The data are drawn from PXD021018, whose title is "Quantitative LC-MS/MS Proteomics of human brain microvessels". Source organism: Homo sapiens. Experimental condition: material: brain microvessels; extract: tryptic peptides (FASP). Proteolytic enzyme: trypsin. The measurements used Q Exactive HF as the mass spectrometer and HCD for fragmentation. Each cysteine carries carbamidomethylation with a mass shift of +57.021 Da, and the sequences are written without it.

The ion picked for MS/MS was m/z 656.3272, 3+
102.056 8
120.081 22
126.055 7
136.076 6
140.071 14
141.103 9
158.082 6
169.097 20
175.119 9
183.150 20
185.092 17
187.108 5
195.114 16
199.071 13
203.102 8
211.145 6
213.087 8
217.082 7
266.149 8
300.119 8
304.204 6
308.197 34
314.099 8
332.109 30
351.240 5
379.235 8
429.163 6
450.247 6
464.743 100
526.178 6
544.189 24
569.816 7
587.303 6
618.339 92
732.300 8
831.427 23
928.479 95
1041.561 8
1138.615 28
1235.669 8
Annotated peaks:
- 102.056: a1
- 120.081: imm. F
- 141.103: int. AP-CO
- 169.097: int. AP
- 175.119: y1
- 183.150: int. PL-CO
- 195.114: int. PP
- 199.071: int. SE-H2O
- 203.102: a2
- 211.145: int. PL
- 213.087: b2-H2O
- 217.082: int. SE
- 266.149: int. APP
- 300.119: b3-H2O
- 308.197: int. PPL
- 314.099: int. SED-H2O
- 332.109: int. SED
- 379.235: int. APPL
- 429.163: b4-H2O
- 450.247: y3
- 464.743: y7^2
- 544.189: b5-H2O
- 569.816: y9^2
- 587.303: y4
- 618.339: y10^2
- 732.300: b7
- 831.427: y6
- 928.479: y7
- 1041.561: y8
- 1138.615: y9
- 1235.669: y10
First choice: ETSEDVAPPLPPFHFQR
Est. probability: 99%
Mods: none
Formula: C90H131N23O27
Precursor mass error: +0.7 ppm
Explained intensity: 90%
Bonds covered: 8 of 16
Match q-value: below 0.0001
Source protein: Laminin subunit gamma-3 (LAMC3, Q9Y6N6)
Organism: Homo sapiens
Measured neutral mass: 1965.960 Da
Peptide ends: one end was not made by the enzyme
Stretches of unproven order: E1-A7, P12-F13, F15-Q16